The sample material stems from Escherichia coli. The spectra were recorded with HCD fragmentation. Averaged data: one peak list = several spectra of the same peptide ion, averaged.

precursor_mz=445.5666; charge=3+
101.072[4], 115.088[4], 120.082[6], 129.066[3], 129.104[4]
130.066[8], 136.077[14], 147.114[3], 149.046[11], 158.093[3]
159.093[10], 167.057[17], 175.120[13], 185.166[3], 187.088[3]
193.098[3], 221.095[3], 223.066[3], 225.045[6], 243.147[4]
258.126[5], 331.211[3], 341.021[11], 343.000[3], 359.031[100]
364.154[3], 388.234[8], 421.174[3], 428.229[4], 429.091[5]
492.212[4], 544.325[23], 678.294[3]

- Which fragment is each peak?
  175.120 is y1+ +R, 331.211 is y3+ +GV, 388.234 is y4+ +G, 544.325 is y6+ +VG, 129.066 is b2+ +AG, 421.174 is b4+ +YE, 492.212 is b5+ +A, 678.294 is b6+ +W, 158.093 is y1-NH3+, 428.229 is y5-NH3+, 101.072 is a2+, 364.154 is int(YEA), 136.077 is Y immonium, 159.093 is W immonium

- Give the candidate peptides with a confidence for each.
  AGYEAWLVGGGVR
Probability correct: 99%

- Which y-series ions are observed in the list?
  y1, y3, y4 and y6.

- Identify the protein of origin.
  Poly(A) polymerase I (pcnB, P0ABF1), residues 58 to 70.

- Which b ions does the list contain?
  b2, b4, b5 and b6.

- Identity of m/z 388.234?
  What appears at m/z 388.234 is y4+, namely the last 4 residues (GGVR), charge 1+.